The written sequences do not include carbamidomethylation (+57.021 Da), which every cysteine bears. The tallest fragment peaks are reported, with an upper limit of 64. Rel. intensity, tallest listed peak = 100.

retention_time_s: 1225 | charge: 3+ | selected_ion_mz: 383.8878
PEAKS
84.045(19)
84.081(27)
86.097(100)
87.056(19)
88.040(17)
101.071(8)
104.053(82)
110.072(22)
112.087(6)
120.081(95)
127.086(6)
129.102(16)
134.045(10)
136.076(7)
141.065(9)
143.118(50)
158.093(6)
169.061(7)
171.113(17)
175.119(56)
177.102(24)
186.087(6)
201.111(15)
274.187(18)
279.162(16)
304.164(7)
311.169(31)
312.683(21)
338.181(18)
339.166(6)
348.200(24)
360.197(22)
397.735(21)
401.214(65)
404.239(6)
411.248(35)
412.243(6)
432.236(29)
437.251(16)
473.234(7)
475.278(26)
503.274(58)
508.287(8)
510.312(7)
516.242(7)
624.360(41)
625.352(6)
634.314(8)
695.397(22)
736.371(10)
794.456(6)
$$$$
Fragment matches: 175.119 -> y1 +R | 274.187 -> y2 +V | 411.248 -> y3 +H | 510.312 -> y4 +V | 624.360 -> y5 +N | 312.683 -> y5^2+ | 695.397 -> y6 +A | 348.200 -> y6^2+ | 794.456 -> y7 +V | 397.735 -> y7^2+ | 186.087 -> b2 +QG | 304.164 -> y5-17^2+ | 169.061 -> b2-17 | 338.181 -> b4-18 | 339.166 -> b4-17 | 437.251 -> b5-18 | 508.287 -> b6-18 | 101.071 -> a1 | 158.093 -> a2 | 84.045 -> Imm-Q-17 | 86.097 -> Imm-L/I | 87.056 -> Imm-N | 110.072 -> Imm-H | 112.087 -> Imm-R-17
Proposed peptide: QGGIVANVHVR, probability 99%
Modifications: none
Error: +0.1 ppm
Bonds covered: 8 of 10
Protein match: Type I secretion protein CdzB, adaptor (cdzB, A0A0H3C5E3)
Location: 75-85
Precursor neutral mass: 1148.642 Da
Probably co-isolated: RGFAAMDPER, 3+, precursor 383.85. Ions: 401.214 -> y3 | 432.236 -> b4 | 503.274 -> b5 | 516.242 -> y4 | 634.314 -> b6

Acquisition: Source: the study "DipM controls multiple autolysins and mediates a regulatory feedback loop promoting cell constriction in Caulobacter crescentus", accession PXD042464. Taxonomy: Caulobacter vibrioides. Conditions of this sample: strain: NA1000 derivative; material: cells; extract: anti-FLAG co-immunoprecipitation after formaldehyde crosslinking. Digestion enzyme: trypsin. Fragmentation: HCD; instrument: Q Exactive Plus.